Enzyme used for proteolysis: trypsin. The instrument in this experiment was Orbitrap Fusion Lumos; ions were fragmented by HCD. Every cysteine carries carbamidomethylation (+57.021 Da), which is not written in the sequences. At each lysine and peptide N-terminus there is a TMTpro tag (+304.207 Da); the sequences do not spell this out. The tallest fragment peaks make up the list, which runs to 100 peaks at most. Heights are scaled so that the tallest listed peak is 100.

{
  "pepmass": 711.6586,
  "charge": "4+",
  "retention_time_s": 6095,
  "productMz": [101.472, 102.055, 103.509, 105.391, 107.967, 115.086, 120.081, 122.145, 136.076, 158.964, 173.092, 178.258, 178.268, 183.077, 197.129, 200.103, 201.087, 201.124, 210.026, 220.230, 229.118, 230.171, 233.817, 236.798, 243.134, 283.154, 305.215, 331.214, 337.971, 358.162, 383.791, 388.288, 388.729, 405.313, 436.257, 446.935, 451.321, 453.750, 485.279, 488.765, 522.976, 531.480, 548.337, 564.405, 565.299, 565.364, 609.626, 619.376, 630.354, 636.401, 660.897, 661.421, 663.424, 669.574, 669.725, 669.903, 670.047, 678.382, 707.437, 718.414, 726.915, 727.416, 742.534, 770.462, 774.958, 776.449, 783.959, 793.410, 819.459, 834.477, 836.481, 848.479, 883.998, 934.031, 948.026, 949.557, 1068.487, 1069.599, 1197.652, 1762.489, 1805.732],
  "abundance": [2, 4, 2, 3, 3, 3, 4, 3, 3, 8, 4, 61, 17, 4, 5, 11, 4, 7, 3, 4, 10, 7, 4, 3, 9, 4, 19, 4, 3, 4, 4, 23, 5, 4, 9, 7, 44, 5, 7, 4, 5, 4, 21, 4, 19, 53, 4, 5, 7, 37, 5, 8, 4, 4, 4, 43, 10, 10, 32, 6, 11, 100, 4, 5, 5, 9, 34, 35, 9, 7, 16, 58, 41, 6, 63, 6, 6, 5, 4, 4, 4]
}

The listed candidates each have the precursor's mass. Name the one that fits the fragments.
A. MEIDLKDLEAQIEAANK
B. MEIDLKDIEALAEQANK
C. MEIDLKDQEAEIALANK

MEIDLKDLEAQIEAANK, listed as A.

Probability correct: 99%
Peak assignments:
451.321 y1
565.364 y2
636.401 y3
707.437 y4
836.481 y5
949.557 y6
436.257 b1
565.299 b2
678.382 b3
793.410 b4
669.903 b6++
727.416 b7++
783.959 b8++
848.479 b9++
883.998 b10++
948.026 b11++
548.337 y2-NH3
619.376 y3-NH3
819.459 y5-NH3
630.354 y9-H2O++
660.897 b6-H2O++
718.414 b7-H2O++
774.958 b8-H2O++
173.092 internal EA-CO
183.077 internal EA-H2O
200.103 internal AQ
201.087 internal EA
201.124 internal ID-CO
229.118 internal ID
243.134 internal EI
358.162 internal EID
661.421 internal DLK
776.449 internal DLKD
102.055 imm(E)
305.215 intact tag